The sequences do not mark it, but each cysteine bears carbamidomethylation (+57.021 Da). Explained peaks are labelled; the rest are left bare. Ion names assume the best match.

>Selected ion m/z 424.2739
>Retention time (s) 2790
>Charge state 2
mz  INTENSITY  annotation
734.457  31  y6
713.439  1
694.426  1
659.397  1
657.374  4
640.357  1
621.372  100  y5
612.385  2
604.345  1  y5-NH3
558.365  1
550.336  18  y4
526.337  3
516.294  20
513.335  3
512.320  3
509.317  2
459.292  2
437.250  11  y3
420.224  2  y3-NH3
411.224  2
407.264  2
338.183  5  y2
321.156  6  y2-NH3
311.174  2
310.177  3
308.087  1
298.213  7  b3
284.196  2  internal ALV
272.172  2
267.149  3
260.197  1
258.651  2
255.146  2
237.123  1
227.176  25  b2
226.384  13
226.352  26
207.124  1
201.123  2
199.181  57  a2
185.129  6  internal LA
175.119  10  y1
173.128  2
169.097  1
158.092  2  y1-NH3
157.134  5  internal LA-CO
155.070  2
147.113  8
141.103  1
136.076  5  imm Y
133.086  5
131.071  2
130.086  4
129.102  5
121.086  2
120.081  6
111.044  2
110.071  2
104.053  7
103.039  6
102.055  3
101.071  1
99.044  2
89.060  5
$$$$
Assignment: ILALVYR
Conf.: 99%
Competing matches: -
Modifications: none; Precursor mass error: +0.6 ppm; Intensity explained: 63%; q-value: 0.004; Precursor neutral mass: 846.533 Da; Order not shown by the fragments: none

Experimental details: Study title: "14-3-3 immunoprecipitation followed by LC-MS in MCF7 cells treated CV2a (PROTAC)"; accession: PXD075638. The sample was prepared from Homo sapiens. Sample conditions: strain: MCF7; material: cells; extract: pan-14-3-3 immunoprecipitation. Peptides were generated by digestion with trypsin. Instrument = Orbitrap Exploris 480; fragmentation = HCD.